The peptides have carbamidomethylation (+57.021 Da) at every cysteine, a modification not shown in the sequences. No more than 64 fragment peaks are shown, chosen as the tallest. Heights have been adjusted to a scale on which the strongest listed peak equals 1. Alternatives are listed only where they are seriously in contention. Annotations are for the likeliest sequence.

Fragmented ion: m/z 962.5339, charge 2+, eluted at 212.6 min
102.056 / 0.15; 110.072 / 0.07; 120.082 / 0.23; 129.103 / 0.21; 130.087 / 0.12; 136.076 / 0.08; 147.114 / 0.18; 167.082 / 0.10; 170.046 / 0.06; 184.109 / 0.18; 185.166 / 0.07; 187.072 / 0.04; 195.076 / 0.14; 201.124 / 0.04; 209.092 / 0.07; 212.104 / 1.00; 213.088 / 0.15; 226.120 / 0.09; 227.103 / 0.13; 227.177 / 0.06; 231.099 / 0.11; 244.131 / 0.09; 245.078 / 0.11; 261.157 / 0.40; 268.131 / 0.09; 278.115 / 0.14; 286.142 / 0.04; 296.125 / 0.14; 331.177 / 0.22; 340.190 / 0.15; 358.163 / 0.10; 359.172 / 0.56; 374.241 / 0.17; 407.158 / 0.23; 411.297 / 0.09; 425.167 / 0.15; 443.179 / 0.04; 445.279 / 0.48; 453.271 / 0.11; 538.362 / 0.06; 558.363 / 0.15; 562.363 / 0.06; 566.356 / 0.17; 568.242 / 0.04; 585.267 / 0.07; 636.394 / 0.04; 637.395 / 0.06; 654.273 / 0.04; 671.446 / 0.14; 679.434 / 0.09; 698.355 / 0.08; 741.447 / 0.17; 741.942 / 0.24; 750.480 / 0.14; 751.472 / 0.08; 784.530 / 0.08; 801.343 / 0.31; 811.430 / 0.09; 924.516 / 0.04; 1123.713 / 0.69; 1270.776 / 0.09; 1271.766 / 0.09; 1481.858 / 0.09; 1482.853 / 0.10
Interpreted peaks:
102.06 E immonium
120.08 F immonium
129.10 y1-H2O+
130.09 y1-NH3+
147.11 y1+
184.11 int(PN-CO)
195.08 b2-H2O+
209.09 int(EP-H2O)
212.10 int(PN)
213.09 b2+
227.10 int(EP)
227.18 int(IL)
231.10 int(TE)
244.13 y2-NH3+
261.16 y2+
286.14 a3+
296.13 b3-H2O+
340.19 int(PEI)
359.17 int(PNF)
374.24 y3+
411.30 int(LLIA)
425.17 b4-H2O+
443.18 b4+
445.28 y4+
453.27 int(PEIL)
558.36 y5+
562.36 y10++
566.36 int(PEILL)
585.27 int(PNFPE)
654.27 b6+
671.45 y6+
698.36 int(PNFPEI)
741.45 y13++
784.53 y7+
801.34 b7+
1123.71 y10+
1270.78 y11+
1481.86 y13+
1482.85 y13+ 13C
Peptide: [Gln->pyro-Glu]-QTTEPNFPEILLIAINK, 99%
PTMs: cyclisation to pyroglutamate on the N-terminus
Chemical formula: C89H142N20O27
Calculated monoisotopic mass: 1923.0353 Da
Matched intensity: 75%
Bond coverage: 11 of 16
Species: Homo sapiens

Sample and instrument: Sampled organism(s): Homo sapiens. Recorded for this sample: method: Q Exactive, LC-MS/MS. Protein cleavage by trypsin. How were the ions fragmented? By HCD.